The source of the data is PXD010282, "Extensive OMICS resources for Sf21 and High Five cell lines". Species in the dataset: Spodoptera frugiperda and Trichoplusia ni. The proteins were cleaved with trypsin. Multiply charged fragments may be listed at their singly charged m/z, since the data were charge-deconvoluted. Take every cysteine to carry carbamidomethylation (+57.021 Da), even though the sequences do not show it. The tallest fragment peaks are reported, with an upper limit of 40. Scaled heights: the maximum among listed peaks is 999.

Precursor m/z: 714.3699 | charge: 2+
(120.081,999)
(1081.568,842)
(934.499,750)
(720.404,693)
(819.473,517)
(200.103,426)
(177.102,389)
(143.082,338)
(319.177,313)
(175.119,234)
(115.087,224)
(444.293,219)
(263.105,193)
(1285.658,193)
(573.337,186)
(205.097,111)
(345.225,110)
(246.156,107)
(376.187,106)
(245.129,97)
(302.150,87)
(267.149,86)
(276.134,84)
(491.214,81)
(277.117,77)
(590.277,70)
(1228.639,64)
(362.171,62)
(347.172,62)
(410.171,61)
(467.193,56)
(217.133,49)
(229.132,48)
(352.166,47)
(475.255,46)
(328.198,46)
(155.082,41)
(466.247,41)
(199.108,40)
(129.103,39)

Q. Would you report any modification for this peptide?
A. No, none.

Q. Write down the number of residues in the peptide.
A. Peptide length = 13 residues.

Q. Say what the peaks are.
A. 175.119 is y(1), 246.156 is y(2), 345.225 is y(3), 444.293 is y(4), 573.337 is y(5), 720.404 is y(6), 819.473 is y(7), 934.499 is y(8), 1081.568 is y(9), 1228.639 is y(10), 1285.658 is y(11), 143.082 is b(2), 200.103 is b(3), 347.172 is b(4), 229.132 is y(2)-17, 328.198 is y(3)-17, 115.087 is a(2), 319.177 is a(4), 177.102 is int GF-28, 205.097 is int GF, 263.105 is int FD, 276.134 is int AGF, 277.117 is int FE, 352.166 is int GFF, 362.171 is int FDV, 376.187 is int VFE, 410.171 is int FFD, 467.193 is int GFFD, 475.255 is int VFEV, 491.214 is int DVFE, 120.081 is imm F

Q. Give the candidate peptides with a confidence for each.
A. AAGFFDVFEVVAR (99%)